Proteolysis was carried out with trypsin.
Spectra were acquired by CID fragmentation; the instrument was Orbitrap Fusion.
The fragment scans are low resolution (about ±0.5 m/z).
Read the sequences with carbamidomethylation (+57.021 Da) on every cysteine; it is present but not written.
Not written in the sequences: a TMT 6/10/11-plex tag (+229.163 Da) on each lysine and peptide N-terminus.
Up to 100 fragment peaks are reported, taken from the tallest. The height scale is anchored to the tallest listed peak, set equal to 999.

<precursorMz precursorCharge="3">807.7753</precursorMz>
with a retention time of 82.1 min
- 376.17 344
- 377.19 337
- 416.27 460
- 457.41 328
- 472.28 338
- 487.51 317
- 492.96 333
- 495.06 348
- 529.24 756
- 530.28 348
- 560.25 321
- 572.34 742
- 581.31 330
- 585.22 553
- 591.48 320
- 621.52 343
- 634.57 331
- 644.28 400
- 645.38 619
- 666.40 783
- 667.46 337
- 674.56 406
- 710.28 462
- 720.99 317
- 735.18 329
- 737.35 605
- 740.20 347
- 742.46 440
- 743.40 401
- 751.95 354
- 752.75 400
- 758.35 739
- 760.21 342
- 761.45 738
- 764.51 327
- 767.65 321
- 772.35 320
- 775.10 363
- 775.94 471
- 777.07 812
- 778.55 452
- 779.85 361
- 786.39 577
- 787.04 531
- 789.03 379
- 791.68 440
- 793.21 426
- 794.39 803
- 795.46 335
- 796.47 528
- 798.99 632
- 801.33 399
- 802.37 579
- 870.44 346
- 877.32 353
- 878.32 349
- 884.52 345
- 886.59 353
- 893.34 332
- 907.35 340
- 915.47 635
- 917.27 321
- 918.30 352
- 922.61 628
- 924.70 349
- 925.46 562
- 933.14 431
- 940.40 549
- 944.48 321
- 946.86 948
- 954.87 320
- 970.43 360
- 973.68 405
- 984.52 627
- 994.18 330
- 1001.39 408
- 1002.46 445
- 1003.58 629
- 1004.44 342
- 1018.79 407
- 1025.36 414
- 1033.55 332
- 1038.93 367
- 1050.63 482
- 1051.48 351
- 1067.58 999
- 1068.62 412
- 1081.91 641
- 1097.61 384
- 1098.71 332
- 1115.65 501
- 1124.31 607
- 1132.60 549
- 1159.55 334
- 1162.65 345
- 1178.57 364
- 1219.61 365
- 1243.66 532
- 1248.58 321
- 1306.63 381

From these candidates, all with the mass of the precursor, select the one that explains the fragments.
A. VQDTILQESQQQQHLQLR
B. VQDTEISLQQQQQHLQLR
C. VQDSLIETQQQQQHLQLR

The answer is B. Number of matched b and y ions: 17 for A, 21 for B and 18 for C.

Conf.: almost certain
Ions assigned:
- y3, 416.27
- y4, 529.24
- y4 13C, 530.28
- b3, 572.34
- y5, 666.40
- y5 13C, 667.46
- y11^2, 710.28
- y6, 794.39
- y6 13C, 795.46
- b5, 802.37
- b6, 915.47
- y7, 922.61
- y15^2, 925.46
- b7, 1002.46
- b15^2, 1003.58
- y8, 1050.63
- y8 13C, 1051.48
- b16^2, 1067.58
- b17^2, 1124.31
- y9, 1178.57
- b9, 1243.66
- y10, 1306.63